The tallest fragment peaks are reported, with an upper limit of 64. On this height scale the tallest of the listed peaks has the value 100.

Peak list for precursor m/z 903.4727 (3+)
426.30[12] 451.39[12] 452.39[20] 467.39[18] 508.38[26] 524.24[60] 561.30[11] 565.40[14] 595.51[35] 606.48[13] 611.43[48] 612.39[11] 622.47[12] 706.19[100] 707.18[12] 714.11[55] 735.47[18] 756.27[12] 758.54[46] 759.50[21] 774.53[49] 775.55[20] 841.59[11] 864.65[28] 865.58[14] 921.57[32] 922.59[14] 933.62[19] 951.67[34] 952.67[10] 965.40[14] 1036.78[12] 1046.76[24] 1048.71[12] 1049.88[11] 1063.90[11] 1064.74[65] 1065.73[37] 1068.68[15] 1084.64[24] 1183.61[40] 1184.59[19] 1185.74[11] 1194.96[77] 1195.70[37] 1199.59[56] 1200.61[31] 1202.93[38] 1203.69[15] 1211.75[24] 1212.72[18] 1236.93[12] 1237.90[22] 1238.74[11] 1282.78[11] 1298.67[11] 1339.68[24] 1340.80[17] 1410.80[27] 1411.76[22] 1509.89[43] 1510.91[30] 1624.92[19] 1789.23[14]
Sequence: [+304.2054]-FIGLESIFQAVDYM[+31.9898]YSGK[+304.2054] (probable, 90%)
Formula: C111[13C]14H190N26[15N]2O36S
Calculated mass: 2707.4029 Da
Bond coverage: 16 of 17
Annotation:
451.39 → y1
508.38 → y2
595.51 → y3
758.54 → y4
921.57 → y5
1084.64 → y6
1199.59 → y7
1298.67 → y8
452.39 → b1
565.40 → b2
622.47 → b3
735.47 → b4
864.65 → b5
951.67 → b6
1064.74 → b7
1211.75 → b8
606.48 → b8 2+
1410.80 → b10
706.19 → b10 2+
1509.89 → b11
1624.92 → b12
933.62 → b6-H2O
1046.76 → b7-H2O
1048.71 → b15-H2O 2+
1036.78 → a7
759.50 → y4 isotope
865.58 → b5 isotope
922.59 → y5 isotope
952.67 → b6 isotope
1065.73 → b7 isotope
1200.61 → y7 isotope
1212.72 → b8 isotope
1411.76 → b10 isotope
1510.91 → b11 isotope

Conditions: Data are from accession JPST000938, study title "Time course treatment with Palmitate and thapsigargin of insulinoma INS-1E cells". This sample is of Rattus rattus origin. Sample conditions: material: INS-1E insulinoma cells; strain: INS-1E. Peptides were produced with trypsin as the protease. MS instrument: LTQ Orbitrap Velos | fragmentation: CID. The fragment scans are low resolution (about ±0.5 m/z).